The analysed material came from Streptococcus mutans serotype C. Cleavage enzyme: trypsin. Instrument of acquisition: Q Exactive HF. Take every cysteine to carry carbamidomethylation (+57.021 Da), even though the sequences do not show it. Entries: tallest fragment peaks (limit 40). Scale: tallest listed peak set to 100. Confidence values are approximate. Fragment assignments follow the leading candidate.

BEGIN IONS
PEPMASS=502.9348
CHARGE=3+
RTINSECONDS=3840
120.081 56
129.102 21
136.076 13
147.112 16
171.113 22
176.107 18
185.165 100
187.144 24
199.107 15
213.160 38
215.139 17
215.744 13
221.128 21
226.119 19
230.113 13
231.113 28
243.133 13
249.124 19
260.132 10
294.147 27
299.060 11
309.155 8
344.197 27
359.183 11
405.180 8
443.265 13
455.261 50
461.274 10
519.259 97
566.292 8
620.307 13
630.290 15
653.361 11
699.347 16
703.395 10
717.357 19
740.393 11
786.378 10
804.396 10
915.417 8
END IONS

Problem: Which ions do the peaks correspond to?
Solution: 147.11 (y1 +K) | 294.15 (y2 +M[Oxidation]) | 519.26 (y4 +PQ) | 260.13 (y4++) | 620.31 (y5 +T) | 717.36 (y6 +P) | 359.18 (y6++) | 804.40 (y7 +S) | 213.16 (b2 +VI) | 461.27 (b4 +FT) | 703.40 (b6 +LE) | 129.10 (y1-H2O) | 405.18 (y3-NH3) | 455.26 (y4-CH4SO) | 653.36 (y6-CH4SO) | 699.35 (y6-H2O) | 740.39 (y7-CH4SO) | 786.38 (y7-H2O) | 915.42 (y8-H2O) | 443.27 (b4-H2O) | 185.17 (a2) | 171.11 (internal PT-CO) | 187.14 (internal TL-CO) | 199.11 (internal PT) | 215.14 (internal TL) | 221.13 (internal FT-CO) | 226.12 (internal PQ) | 231.11 (internal FT-H2O) | 243.13 (internal LE) | 249.12 (internal FT) | 120.08 (F immonium)

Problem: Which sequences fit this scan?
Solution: VIFTLESPTPQM[Oxidation]K - 99%

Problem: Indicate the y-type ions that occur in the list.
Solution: y1, y2, y4, y5, y6 and y7.

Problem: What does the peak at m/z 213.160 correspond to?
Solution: m/z 213.160 is identified as b2, representing the first 2 residues (VI), charge 1+.

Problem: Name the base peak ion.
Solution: The ion a2 accounts for m/z 185.165: the first 2 residues (VI), charge 1+, minus CO.